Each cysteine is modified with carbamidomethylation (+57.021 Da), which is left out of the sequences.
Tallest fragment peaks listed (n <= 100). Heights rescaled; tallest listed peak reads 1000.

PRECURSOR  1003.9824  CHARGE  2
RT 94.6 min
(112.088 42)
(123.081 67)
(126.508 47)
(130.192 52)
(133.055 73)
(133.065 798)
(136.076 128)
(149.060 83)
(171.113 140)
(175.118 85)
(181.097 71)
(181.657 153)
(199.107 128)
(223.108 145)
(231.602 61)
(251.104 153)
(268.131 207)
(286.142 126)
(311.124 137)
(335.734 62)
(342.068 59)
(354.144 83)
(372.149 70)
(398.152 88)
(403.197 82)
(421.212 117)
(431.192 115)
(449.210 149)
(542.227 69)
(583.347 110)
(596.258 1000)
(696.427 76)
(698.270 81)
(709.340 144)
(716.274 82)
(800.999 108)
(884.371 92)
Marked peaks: y(2) +YE 311.124 | y(3) +S 398.152 | y(5) +PT 596.258 | y(6) +L 709.340 | b(3) +ENQ 372.149 | b(6) +TDQ 716.274 | b(8) +PA 884.371 | b(3)-H2O 354.144 | b(6)-H2O 698.270 | int. PASTIL 583.347 | immonium Y 136.076
ID: ENQTDQPASTILLPTSYE (strong)
Precursor error: +1.1 ppm
Share of listed intensity explained: 38%
Cleavages seen: 7 of 17
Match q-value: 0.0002
Protein: Uncharacterized ABC transporter ATP-binding protein Rv0986 (Rv0986, P9WQK1)
Position in protein: 231-248
Protein's organism: Mycobacterium tuberculosis
Observed mass: 2005.950 Da
Order not shown by the fragments: E1-Q3, T4-Q6, P7-A8, S9-L12, P14-T15, Y17-E18

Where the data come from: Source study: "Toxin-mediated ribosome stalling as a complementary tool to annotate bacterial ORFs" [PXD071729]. Species: Mycobacterium tuberculosis H37Rv. Enzymatic digestion was performed using trypsin. The instrument used was Orbitrap Eclipse.